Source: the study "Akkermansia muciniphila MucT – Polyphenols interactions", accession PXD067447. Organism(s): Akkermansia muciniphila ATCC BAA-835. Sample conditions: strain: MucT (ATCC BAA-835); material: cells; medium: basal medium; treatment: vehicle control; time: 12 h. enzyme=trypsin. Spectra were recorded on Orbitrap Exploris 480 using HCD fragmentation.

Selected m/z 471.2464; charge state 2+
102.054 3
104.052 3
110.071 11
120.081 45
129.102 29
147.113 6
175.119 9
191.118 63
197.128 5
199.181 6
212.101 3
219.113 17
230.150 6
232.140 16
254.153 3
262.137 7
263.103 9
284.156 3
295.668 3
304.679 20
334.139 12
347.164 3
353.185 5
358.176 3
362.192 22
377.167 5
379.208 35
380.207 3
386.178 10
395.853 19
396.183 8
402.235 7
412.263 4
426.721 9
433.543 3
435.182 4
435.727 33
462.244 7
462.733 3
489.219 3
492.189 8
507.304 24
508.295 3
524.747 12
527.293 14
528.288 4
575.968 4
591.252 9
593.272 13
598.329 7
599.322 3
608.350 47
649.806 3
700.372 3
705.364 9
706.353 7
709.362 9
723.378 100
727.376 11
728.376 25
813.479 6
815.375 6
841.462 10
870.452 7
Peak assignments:
175.119: y1 +R
232.140: y2 +G
379.208: y3 +F
507.304: y4 +K
254.153: y4++
608.350: y5 +T
304.679: y5++
723.378: y6 +D
362.192: y6++
870.452: y7 +F
435.727: y7++
219.113: b2 +AF
334.139: b3 +D
435.182: b4 +T
705.364: y6-H2O
706.353: y6-NH3
353.185: y6-H2O++
426.721: y7-H2O++
347.164: b6-NH3++
191.118: a2
462.244: precursor-H2O++
462.733: precursor-NH3++
230.150: internal TK
263.103: internal FD
120.081: immonium F
Putative IDs:
- AFDTKFGR, 99%
Mods: none
Molecular formula: C43H64N12O12
Calculated mass: 940.4767 Da
Mass error: +1.7 ppm
Bonds covered: 7 of 7
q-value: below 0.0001
Taxon: Akkermansia muciniphila
Measured neutral mass: 940.478 Da
Residues the ladder does not order: none